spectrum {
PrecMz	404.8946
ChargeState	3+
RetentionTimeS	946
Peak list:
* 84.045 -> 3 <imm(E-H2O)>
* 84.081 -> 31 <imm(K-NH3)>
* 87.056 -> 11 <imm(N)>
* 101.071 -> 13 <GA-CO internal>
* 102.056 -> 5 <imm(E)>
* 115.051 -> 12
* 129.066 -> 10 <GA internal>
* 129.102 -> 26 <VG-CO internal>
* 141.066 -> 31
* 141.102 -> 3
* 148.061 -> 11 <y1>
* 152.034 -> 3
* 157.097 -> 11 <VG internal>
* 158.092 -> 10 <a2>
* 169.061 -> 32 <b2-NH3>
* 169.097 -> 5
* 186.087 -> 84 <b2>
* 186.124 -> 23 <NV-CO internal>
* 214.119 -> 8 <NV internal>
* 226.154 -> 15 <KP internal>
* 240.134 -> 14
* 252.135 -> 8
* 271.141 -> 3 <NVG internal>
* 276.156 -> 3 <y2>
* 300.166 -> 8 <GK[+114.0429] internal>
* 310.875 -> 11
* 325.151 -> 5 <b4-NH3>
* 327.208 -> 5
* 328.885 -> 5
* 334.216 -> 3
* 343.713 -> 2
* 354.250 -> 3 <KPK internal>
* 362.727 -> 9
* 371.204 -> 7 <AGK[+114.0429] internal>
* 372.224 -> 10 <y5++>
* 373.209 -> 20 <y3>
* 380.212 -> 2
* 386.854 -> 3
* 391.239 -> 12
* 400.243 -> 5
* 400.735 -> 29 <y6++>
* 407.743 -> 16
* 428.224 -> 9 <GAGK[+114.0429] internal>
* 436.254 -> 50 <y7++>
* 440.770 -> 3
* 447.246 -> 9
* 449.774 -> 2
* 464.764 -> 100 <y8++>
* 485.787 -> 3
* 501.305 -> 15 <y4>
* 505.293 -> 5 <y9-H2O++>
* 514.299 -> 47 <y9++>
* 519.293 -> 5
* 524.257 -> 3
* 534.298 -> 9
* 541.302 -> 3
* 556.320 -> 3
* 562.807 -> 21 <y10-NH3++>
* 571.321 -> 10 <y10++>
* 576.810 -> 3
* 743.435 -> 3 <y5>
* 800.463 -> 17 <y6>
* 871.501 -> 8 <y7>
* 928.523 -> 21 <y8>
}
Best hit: ANVGAGK[+114.0429]KPKE
Confidence: confident
Modifications: a diglycine remnant of ubiquitin on K7; Formula: C51H89N17O17; Calculated mass: 1211.6622 Da; Source protein: Small ribosomal subunit protein eS24 (Rps24, P62849); Taxon: Mus musculus

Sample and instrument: Taxonomy: Mus musculus. The sample: material: macrophages; treatment: lipopolysaccharide; extract: K-ε-GG ubiquitin remnant peptide enrichment. The proteins underwent trypsin digestion. Fragmentation was carried out by HCD, with Q Exactive as the instrument.